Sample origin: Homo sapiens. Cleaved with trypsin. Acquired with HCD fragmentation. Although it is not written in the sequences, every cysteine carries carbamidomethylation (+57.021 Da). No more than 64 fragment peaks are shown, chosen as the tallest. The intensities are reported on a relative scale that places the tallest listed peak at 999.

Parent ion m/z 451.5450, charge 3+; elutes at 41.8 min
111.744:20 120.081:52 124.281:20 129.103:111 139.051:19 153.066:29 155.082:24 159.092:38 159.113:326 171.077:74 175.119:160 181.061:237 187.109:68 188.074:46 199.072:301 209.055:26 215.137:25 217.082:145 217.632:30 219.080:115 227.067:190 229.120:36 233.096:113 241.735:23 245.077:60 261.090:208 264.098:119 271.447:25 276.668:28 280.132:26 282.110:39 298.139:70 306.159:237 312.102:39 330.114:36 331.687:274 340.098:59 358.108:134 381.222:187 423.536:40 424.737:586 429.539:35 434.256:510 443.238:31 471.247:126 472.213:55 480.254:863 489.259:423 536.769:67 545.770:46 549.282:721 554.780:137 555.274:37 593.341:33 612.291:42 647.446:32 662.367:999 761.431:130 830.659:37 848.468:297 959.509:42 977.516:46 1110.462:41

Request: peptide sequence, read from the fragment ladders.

Precursor: m/z 451.5450; charge: 3+; neutral mass: 1351.613 Da.

From a start of water plus a proton (19.018), the y ions read from the C-terminal end:
y1 175.119: +156.101 = R
y2 306.159: +131.040 = M
y3 434.256: +128.097 = K
y4 549.282: +115.026 = D
y5 662.367: +113.085 = L/I
y6 761.431: +99.064 = V
y7 848.468: +87.037 = S
y8 977.516: +129.048 = E
Remaining mass between the last y ion and MH+: 375.10 = an open gap

Together the steps give [gap 375.10]ESVLDKMR, with each open stretch written as its mass. Mass does not tell L from I, so L stands for either.

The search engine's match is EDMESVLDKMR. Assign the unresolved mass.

375.10 Da is EDM, whose residues add up to 375.110.
Whole peptide: calculated 1351.611 Da, measured 1351.613.

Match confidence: 0.99
Fragment matches: int SV-CO at 159.113, y1 at 175.119, int SV at 187.109, a2 at 217.082, y3^2+ at 217.632, b2-H2O at 227.067, int LD at 229.120, int ME-CO at 233.096, b2 at 245.077, int ME at 261.090, y2 at 306.159, y5^2+ at 331.687, b3-H2O at 358.108, y6^2+ at 381.222, y7^2+ at 424.737, y3 at 434.256, y8-H2O^2+ at 480.254, y8^2+ at 489.259, y9-H2O^2+ at 545.770, y4 at 549.282, y9^2+ at 554.780, y10^2+ at 612.291, y5 at 662.367, y6 at 761.431, y7 at 848.468, y8-H2O at 959.509, y8 at 977.516